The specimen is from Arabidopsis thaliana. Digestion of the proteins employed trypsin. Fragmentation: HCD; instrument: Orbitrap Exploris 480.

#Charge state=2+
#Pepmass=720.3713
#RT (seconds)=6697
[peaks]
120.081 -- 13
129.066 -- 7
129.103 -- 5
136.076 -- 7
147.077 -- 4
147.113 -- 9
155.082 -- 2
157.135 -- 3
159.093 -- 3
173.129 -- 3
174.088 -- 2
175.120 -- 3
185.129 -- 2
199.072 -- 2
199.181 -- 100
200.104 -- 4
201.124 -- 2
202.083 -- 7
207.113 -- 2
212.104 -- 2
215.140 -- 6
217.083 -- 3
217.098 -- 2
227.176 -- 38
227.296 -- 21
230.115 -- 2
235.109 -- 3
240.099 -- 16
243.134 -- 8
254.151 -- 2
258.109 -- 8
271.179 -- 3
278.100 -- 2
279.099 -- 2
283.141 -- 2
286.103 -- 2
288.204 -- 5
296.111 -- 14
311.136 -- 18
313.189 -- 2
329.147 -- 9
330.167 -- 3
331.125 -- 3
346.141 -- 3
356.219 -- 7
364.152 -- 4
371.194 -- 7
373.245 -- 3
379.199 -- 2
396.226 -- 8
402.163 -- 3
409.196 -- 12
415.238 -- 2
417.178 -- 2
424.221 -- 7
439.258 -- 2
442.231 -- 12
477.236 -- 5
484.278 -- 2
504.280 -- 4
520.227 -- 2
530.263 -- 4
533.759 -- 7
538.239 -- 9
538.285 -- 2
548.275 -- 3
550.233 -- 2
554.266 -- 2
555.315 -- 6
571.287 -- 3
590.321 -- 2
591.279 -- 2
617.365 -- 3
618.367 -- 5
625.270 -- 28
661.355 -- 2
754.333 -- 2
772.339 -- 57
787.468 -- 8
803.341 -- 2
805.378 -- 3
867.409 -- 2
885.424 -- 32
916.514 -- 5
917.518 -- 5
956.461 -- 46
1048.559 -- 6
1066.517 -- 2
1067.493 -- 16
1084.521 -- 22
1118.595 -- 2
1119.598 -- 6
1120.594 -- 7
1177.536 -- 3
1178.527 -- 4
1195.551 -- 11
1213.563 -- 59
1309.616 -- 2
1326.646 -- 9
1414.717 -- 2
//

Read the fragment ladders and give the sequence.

For precursor m/z 720.3713 and charge 2+: neutral mass 1438.728 Da.

y series, C-terminal residue first, counted from water plus a proton (19.018):
y1 147.113: +128.095 = K
y2 296.111: +148.998 = C(+45.99)
y3 409.196: +113.085 = L/I
y4 538.239: +129.043 = E
y5 625.270: +87.031 = S
y6 772.339: +147.069 = F
y7 885.424: +113.085 = L/I
y8 956.461: +71.037 = A
y9 1084.521: +128.060 = Q
y10 1213.563: +129.042 = E
y11 1326.646: +113.083 = L/I
Step from the final y ion to the whole peptide (MH+): 113.09 = L/I

Reading the b ions from the N-terminus, with a proton (1.007) as the start:
b2 227.176: +226.169 = maybe L/I + L/I
b3 356.219: +129.043 = E
b4 484.278: +128.059 = Q
b5 555.315: +71.037 = A

Answer: the peptide is IIEQAIFSELC(+45.99)K, with calculated mass 1438.720 Da. The mass differences alone cannot distinguish L from I.

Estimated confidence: high, 90%
Identified fragments:
mz,ion
120.081,imm. F
129.103,y(1)-H2O
147.113,y(1)
157.135,int. AI-CO
185.129,int. AI
199.072,int. SE-H2O
199.181,a(2)
200.104,int. QA
207.113,int. FS-CO
215.140,int. IE-CO
217.083,int. SE
217.098,int. FS-H2O
227.176,b(2)
230.115,int. EQ-CO
235.109,int. FS
240.099,int. EQ-H2O
243.134,int. IE
258.109,int. EQ
278.100,y(2)-H2O
296.111,y(2)
311.136,int. EQA-H2O
313.189,int. QAI
329.147,int. EQA
330.167,int. SEL
346.141,int. FSE-H2O
356.219,b(3)
364.152,int. FSE
371.194,int. IEQ
409.196,y(3)
442.231,int. IEQA
477.236,int. IFSE
484.278,b(4)
520.227,y(4)-H2O
533.759,y(9)-H2O²⁺
538.239,y(4)
538.285,b(5)-NH3
555.315,b(5)
625.270,y(5)
754.333,y(6)-H2O
772.339,y(6)
867.409,y(7)-H2O
885.424,y(7)
956.461,y(8)
1066.517,y(9)-H2O
1067.493,y(9)-NH3
1084.521,y(9)
1195.551,y(10)-H2O
1213.563,y(10)
1309.616,y(11)-NH3
1326.646,y(11)